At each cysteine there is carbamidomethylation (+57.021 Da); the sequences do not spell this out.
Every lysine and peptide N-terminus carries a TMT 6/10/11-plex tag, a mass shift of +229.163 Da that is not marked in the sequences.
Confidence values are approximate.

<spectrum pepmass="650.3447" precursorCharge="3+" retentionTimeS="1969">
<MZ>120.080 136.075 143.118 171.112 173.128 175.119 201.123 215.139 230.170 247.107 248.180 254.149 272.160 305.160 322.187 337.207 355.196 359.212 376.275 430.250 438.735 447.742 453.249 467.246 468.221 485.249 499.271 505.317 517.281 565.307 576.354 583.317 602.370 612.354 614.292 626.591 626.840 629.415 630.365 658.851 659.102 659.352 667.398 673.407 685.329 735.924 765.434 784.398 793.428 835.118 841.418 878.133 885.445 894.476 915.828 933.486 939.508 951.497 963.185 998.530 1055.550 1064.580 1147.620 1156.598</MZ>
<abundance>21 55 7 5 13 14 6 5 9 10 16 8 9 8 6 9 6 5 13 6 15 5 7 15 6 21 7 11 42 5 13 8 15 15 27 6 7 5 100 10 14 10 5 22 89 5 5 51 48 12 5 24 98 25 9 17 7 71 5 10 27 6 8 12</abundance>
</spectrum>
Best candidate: EASIYTGITVAEYFR
Posterior probability: 0.99
Elemental formula: C87[13C]4H138N19[15N]O27
Calculated mass: 1948.0145 Da
Precursor error: -1.1 ppm
Matched intensity: 76%
Bond coverage: 14 of 14
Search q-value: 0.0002
From protein: V-type proton ATPase catalytic subunit A (CTHT_0027860, G0S792)
Protein's organism: Chaetomium thermophilum
Precursor neutral mass: 1948.012 Da
Residues whose order the peaks leave open: none
Peak assignments: 120.080 -> Imm-F | 136.075 -> Imm-Y | 143.118 -> int(GI-CO) | 171.112 -> int(GI) | 173.128 -> int(SI-CO) | 175.119 -> y1 | 201.123 -> int(SI) | 215.139 -> int(IT) | 230.170 -> tag ion | 254.149 -> int(ASI-H2O) | 272.160 -> int(ASI) | 305.160 -> y2-NH3 | 322.187 -> y2 | 359.212 -> b1 | 430.250 -> b2 | 468.221 -> y3-NH3 | 485.249 -> y3 | 499.271 -> b3-H2O | 517.281 -> b3 | 602.370 -> a4 | 612.354 -> b4-H2O | 614.292 -> y4 | 630.365 -> b4 | 685.329 -> y5 | 765.434 -> a5 | 784.398 -> y6 | 793.428 -> b5 | 885.445 -> y7 | 894.476 -> b6 | 933.486 -> b7-H2O | 951.497 -> b7 | 998.530 -> y8 | 1055.550 -> y9 | 1064.580 -> b8 | 1147.620 -> b9-H2O | 1156.598 -> y10

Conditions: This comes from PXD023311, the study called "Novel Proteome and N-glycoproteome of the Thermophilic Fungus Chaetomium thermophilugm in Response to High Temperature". The sample derives from Thermochaetoides thermophila. Conditions of this sample: strain: CGMCC 3.17990; material: mycelium; medium: CCM medium; time: 3 days growth; temperature: 30, 50 and 55 °C mixed in one TMT set; fraction: 9. enzyme=trypsin. Precursors were fragmented using HCD; instrument: Q Exactive Plus.